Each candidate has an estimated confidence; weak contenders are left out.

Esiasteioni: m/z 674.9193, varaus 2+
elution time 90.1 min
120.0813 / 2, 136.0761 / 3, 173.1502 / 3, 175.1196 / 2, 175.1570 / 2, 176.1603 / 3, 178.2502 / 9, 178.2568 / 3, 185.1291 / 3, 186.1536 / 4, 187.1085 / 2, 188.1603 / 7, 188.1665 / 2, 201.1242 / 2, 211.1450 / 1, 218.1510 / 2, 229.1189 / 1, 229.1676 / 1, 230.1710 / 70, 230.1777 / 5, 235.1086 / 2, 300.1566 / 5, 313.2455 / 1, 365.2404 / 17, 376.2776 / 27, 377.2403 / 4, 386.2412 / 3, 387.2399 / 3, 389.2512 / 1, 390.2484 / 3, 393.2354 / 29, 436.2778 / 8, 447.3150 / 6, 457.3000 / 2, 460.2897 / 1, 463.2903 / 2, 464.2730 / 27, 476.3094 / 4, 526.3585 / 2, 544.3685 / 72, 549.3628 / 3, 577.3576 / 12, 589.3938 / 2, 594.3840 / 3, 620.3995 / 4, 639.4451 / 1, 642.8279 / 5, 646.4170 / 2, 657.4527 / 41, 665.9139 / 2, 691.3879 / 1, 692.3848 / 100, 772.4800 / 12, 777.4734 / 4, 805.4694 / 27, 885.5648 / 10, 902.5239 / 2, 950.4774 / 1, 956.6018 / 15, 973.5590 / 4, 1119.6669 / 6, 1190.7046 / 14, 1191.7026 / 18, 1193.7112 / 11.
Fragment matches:
b4: 692.3848
y3: 544.3685
intact tag: 230.1710
y4: 657.4527
b1: 393.2354
b2: 464.2730
y1: 376.2776
b5: 805.4694
a1: 365.2404
y7: 956.6018
b3: 577.3576
y5: 772.4800
y6: 885.5648
a2: 436.2778
y2: 447.3150
ALD internal: 300.1566
a5: 777.4734
b7: 973.5590
a3: 549.3628
Imm-Y: 136.0761
AL internal: 185.1291
b6: 902.5239
parent-H2O²⁺: 665.9139
y3-H2O: 526.3585
LD-CO internal: 201.1242
y4-H2O: 639.4451
LD internal: 229.1189
LP internal: 211.1450
Shortlist:
  (+229.16)-YALDLPAK(+229.16) - high
Modified residues: a TMT 6/10/11-plex tag on the N-terminus and a TMT 6/10/11-plex tag on K8; Chemical formula: C58[13C]8H107N11[15N]2O16; Calculated monoisotopic mass: 1347.8168 Da; Mass error: +5.4 ppm; Protein: 2-isopropylmalate synthase (leuA, Q24PE3); Position in protein: 396-403; Neutral mass: 1347.824 Da

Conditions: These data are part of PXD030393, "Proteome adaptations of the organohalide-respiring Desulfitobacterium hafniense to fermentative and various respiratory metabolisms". The sample is from Desulfitobacterium hafniense DCB-2. Conditions of this sample: strain: DCB-2; material: cells; extract: OFF-Gel peptide fraction; fraction: 06. Peptides were generated by digestion with trypsin. The measurements used Orbitrap Fusion Lumos as the mass spectrometer and HCD for fragmentation.